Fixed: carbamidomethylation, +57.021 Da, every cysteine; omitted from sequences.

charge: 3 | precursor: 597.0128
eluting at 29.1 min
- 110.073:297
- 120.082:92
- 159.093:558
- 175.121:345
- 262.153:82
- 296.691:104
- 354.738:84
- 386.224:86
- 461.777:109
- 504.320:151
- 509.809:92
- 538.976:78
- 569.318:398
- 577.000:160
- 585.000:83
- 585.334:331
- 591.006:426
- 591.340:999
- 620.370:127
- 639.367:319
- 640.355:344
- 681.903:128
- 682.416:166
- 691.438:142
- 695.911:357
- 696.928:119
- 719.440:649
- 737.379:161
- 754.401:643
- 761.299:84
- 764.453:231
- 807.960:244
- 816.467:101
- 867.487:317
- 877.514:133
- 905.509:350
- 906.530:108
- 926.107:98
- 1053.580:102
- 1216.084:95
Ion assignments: Imm-H 110.07; Imm-W 159.09; y(1)+ 175.12; y(2)+ 262.15; b(8)++ 461.78; b(9)-NH3++ 509.81; y(5)+ 569.32; precursor-H2O+++ 591.01; precursor-NH3+++ 591.34; b(6)-NH3+ 620.37; b(12)++ 639.37; y(6)+ 640.36; b(13)++ 695.91; b(7)-NH3+ 719.44; y(7)-NH3+ 737.38; y(7)+ 754.40; b(14)++ 764.45; b(15)++ 807.96; y(8)+ 867.49; b(8)-NH3+ 905.51; y(9)+ 1053.58
Proposed peptides: {"GVRRPAVWLNAGIHSR": "99%"}
Modifications: none
Elemental formula: C79H129N29O19
Precursor error: +8.2 ppm
Intensity explained: 75%
Bond coverage: 9 of 15
Source protein: Carboxypeptidase A4 (CPA4, Q9UI42)
Order not shown by the fragments: G1-V7

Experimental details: Source organism: Homo sapiens. Cleavage enzyme: trypsin. Peptides were fragmented with HCD.